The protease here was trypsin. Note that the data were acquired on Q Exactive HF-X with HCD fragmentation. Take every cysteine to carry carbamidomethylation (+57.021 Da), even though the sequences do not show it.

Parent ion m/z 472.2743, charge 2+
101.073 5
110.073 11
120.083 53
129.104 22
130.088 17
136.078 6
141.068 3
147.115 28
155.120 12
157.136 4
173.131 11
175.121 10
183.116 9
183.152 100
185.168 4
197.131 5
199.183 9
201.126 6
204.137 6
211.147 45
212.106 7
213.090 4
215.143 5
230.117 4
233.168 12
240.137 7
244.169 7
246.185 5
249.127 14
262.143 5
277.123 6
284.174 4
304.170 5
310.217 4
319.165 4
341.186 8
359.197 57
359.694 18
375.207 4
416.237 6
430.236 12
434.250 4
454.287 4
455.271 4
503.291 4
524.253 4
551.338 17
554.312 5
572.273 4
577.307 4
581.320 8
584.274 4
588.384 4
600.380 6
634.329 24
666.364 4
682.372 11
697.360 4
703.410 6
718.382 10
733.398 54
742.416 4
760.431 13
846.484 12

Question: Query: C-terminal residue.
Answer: K, lysine.

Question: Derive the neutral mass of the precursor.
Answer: The value is 942.534 Da, the product of (m/z − 1.00728) and 2.

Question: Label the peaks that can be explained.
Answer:
a2	183.152
y3	359.197
y7	733.398
imm F	120.083
b2	211.147
y1	147.115
y6	634.329
y1-H2O	129.104
y1-NH3	130.088
y4	430.236
y8	846.484
y3-H2O	341.186
y2	262.143
internal VGF	304.170
b3	310.217
internal VGFA	375.207
internal PD	213.090
y5	577.307

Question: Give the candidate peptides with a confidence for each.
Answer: PIVGFAPDK - 99%